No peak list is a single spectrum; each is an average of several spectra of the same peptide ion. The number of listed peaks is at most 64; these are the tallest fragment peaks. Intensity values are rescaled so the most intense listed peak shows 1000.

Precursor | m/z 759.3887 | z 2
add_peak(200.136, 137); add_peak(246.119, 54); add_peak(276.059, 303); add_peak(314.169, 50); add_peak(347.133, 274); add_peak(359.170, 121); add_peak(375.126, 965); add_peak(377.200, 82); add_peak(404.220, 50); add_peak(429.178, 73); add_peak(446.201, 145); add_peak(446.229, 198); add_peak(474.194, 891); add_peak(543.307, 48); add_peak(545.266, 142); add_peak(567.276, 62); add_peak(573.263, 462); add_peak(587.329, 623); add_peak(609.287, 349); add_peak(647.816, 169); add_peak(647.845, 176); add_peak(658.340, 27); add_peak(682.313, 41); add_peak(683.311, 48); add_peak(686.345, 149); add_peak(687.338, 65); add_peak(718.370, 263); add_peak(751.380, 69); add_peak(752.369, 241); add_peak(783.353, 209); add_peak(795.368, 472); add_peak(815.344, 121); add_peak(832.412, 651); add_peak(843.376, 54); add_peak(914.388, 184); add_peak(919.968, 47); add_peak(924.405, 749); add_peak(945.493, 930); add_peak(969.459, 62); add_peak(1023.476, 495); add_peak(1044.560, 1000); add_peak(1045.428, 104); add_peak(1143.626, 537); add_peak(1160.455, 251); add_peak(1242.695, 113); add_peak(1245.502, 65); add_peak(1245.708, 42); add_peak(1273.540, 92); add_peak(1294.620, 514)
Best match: C(+57.02)DVVVINMPLTEK 0.99
Modified residues: carbamidomethylation on C1; Calculated monoisotopic mass: 1516.7629 Da; Stretches of unproven order: C1-D2, P9-L10, T11-K13
Fragment assignments:
276.059  b2
314.169  int DVV
347.133  a3
359.170  int INM
375.126  b3
377.200  y3
446.201  a4
474.194  b4
545.266  a5
573.263  b5
587.329  y5
658.340  a6
686.345  b6
687.338  b6 M+1
718.370  y6
783.353  b7-NH3
832.412  y7
945.493  y8
1044.560  y9
1143.626  y10
1242.695  y11

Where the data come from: In terms of species, the sample is from Zea mays. Spectra were acquired by CID fragmentation.